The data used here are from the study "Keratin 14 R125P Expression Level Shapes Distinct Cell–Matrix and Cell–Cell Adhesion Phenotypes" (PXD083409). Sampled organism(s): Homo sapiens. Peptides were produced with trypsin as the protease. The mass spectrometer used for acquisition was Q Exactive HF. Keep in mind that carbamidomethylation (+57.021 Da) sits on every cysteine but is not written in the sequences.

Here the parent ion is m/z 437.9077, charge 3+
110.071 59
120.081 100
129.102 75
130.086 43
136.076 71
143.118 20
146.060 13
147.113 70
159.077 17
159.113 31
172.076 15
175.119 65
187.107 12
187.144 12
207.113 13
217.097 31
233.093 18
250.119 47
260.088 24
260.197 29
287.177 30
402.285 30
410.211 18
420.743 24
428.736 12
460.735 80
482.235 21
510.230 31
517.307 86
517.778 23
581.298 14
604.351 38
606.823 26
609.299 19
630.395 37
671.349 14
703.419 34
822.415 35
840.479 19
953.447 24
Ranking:
1) VSGDLHVGGVMLK (99%)
Molecular formula: C57H98N16O17S
Monoisotopic mass: 1310.7017 Da
Share of listed intensity explained: 39%
Backbone bonds with an ion: 8 of 12
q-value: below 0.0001
Source protein: Fermitin family homolog 1 (FERMT1, Q9BQL6)
Residues: 33-45
Precursor neutral mass: 1310.701 Da
Order not shown by the fragments: G3-L5, V10-M11
Matched peaks: 110.071 imm H, 129.102 y1-18, 130.086 y1-17, 147.113 y1, 159.113 a2, 187.107 b2, 260.088 internal SGD, 260.197 y2, 420.743 y8(2+), 604.351 y6, 606.823 y12(2+), 609.299 b6, 703.419 y7, 822.415 b9, 840.479 y8